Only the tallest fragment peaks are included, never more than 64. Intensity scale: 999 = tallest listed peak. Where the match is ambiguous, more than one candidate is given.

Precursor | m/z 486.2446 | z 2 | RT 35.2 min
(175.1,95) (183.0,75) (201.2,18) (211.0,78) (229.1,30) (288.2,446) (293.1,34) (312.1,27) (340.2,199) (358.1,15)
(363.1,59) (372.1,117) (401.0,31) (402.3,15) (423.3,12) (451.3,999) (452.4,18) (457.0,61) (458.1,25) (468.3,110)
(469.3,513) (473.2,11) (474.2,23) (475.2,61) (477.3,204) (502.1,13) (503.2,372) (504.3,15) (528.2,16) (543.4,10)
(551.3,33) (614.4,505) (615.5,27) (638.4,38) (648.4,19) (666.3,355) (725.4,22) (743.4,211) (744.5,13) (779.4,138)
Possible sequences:
1. EVEYYLR: near certain, 99%
Mods: none; Chemical formula: C45H66N10O14; Precursor mass error: -1.4 ppm; Backbone bonds with an ion: 5 of 6; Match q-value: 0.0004; Residues the ladder does not order: E1-V2
Fragment assignments:
175.1	y1
201.2	a2
211.0	b2-18
229.1	b2
288.2	y2
340.2	b3-18
358.1	b3
372.1	y5^2
451.3	y3
452.4	y3 iso1
477.3	prec-18^2
503.2	b4-18
504.3	b4-18 iso1
614.4	y4
615.5	y4 iso1
666.3	b5-18
725.4	y5-18
743.4	y5
744.5	y5 iso1
779.4	b6-18

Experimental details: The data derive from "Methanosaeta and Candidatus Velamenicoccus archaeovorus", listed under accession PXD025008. Sample details: run type: fraction series; organism: Methanosaeta and Candidatus Velamenicoccus archaeovorus (enrichment culture); material: cells; medium: methanogenic medium with limonene as carbon source; extract: 10 000 S pellet (10kS cells); fraction: gel slice 01. enzyme=trypsin. The measurements used LTQ Orbitrap Velos as the mass spectrometer and CID for fragmentation. Fragment m/z values are accurate only to about 0.5.